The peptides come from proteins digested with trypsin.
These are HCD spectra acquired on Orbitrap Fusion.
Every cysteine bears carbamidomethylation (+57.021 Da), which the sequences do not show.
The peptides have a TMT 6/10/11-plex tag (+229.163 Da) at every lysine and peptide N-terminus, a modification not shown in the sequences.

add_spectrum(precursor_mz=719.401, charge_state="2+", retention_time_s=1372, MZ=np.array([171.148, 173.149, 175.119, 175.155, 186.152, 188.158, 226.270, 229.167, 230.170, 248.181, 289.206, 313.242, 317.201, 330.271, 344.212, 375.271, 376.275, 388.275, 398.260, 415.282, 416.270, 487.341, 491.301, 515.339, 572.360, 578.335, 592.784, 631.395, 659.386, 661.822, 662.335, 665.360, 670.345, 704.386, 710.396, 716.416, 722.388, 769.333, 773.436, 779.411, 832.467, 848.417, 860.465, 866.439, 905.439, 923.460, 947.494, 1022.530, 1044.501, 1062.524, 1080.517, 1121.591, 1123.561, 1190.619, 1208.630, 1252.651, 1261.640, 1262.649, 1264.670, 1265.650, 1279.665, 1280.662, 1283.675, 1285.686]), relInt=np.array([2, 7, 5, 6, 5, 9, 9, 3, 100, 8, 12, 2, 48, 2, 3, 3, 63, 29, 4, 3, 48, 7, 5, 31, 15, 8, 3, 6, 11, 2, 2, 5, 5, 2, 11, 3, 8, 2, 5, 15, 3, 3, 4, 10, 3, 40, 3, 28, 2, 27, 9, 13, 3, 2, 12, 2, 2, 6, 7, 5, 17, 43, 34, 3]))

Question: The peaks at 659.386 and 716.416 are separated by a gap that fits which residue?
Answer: The spacing of 57.030 matches glycine (G), whose residue mass is 57.021.

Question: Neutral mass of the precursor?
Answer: 1436.787 Da, calculated as (m/z − 1.00728) × 2.

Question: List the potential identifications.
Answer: SVVGSGGSSDK 0.99

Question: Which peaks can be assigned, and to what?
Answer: 230.170 -> whole tag; 289.206 -> a1; 317.201 -> b1; 376.275 -> y1; 388.275 -> a2; 398.260 -> b2-H2O; 416.270 -> b2; 487.341 -> a3; 491.301 -> y2; 515.339 -> b3; 572.360 -> b4; 578.335 -> y3; 631.395 -> a5; 659.386 -> b5; 665.360 -> y4; 710.396 -> p-H2O(2+); 716.416 -> b6; 722.388 -> y5; 773.436 -> b7; 779.411 -> y6; 832.467 -> a8; 860.465 -> b8; 866.439 -> y7; 923.460 -> y8; 947.494 -> b9; 1022.530 -> y9; 1062.524 -> b10; 1121.591 -> y10

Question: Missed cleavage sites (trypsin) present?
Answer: Missed sites: 0.

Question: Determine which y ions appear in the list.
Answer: y1, y2, y3, y4, y5, y6, y7, y8, y9 and y10.

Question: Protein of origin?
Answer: NAD-dependent protein deacetylase sirtuin-3, mitochondrial (SIRT3, Q9NTG7), residues 110 to 120.

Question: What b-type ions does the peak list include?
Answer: b1, b2, b3, b4, b5, b6, b7, b8, b9 and b10.